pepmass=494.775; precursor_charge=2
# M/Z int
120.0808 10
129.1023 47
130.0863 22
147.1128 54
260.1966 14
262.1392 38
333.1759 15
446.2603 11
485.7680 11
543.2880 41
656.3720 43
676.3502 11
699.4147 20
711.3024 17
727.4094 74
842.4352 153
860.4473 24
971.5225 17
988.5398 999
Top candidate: (+57.02)-VRTELADK
Certainty: likely, 65%
Annotation: 988.5398 (precursor), 842.4352 (b(7)), 727.4094 (b(6)), 147.1128 (y(1)), 129.1023 (a(1)), 656.3720 (b(5)), 543.2880 (b(4)), 262.1392 (y(2)), 130.0863 (y(1)-NH3), 699.4147 (a(6)), 333.1759 (y(3)), 485.7680 (precursor-H2O²⁺), 676.3502 (y(6)), 446.2603 (y(4))

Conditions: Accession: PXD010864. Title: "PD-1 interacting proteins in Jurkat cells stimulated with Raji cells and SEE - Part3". Sample: Homo sapiens. Affinity purification-mass spectrometry of Twin-Strep-tagged PD-1 expressed in Jurkat T cells to define the PD-1 interactome after contact with Raji B cells, with or without PD-L1 and the superantigen SEE. Cells were lysed before or 2 and 5 min after contact, with untagged PD-1 Jurkat cells as specificity controls, in three biological replicates. The runs here are peak lists from data-dependent runs used for spectral library building. The sample: strain: Jurkat T cells with Raji B cells; material: cell lysate; extract: Strep-Tactin affinity purification of PD-1 complexes. The proteins were cleaved with trypsin. The data come from Orbitrap Fusion Lumos. Where isotope peaks gave a fragment's charge, it was converted to its singly charged m/z.